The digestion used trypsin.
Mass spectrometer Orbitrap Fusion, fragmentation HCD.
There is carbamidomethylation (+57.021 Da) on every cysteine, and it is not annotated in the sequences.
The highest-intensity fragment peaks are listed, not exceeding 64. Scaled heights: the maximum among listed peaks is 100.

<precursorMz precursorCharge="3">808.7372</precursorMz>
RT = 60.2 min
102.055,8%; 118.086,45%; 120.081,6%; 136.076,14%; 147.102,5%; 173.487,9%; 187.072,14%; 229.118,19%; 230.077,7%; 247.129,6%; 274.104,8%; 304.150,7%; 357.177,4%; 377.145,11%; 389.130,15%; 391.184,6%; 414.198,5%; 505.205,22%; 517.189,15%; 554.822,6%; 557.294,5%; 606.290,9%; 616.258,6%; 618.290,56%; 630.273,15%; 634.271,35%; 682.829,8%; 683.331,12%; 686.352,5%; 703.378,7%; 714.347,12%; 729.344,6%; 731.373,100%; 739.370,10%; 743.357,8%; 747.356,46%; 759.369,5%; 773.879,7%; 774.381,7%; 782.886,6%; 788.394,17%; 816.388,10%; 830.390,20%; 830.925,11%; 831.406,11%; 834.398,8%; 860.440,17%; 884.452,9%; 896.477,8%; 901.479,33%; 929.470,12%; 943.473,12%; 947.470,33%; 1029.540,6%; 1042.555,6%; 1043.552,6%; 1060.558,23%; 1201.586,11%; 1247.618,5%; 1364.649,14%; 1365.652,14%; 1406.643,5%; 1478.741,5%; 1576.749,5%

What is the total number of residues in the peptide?
Residues: 22.

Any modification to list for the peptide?
The answer is no.

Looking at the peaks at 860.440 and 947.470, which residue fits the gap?
The gap amounts to 87.030; the matching residue is serine (S) at residue mass 87.032.

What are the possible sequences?
NDFQLIGIQDGYLSLLQDSGEV, 0.99

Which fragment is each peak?
102.055 -> imm(E); 118.086 -> y1; 120.081 -> imm(F); 136.076 -> imm(Y); 187.072 -> GE internal; 229.118 -> y2-H2O; 230.077 -> b2; 247.129 -> y2; 274.104 -> SGE internal; 304.150 -> y3; 357.177 -> IQD internal; 377.145 -> b3; 389.130 -> DSGE internal; 391.184 -> y4; 414.198 -> GIQD internal; 505.205 -> b4; 616.258 -> y6-H2O; 618.290 -> b5; 634.271 -> y6; 703.378 -> a6; 714.347 -> b6-NH3; 729.344 -> y7-H2O; 731.373 -> b6; 747.356 -> y7; 788.394 -> b7; 860.440 -> y8; 884.452 -> b8-NH3; 901.479 -> b8; 947.470 -> y9; 1029.540 -> b9; 1060.558 -> y10; 1201.586 -> b11; 1364.649 -> b12; 1365.652 -> b12 iso1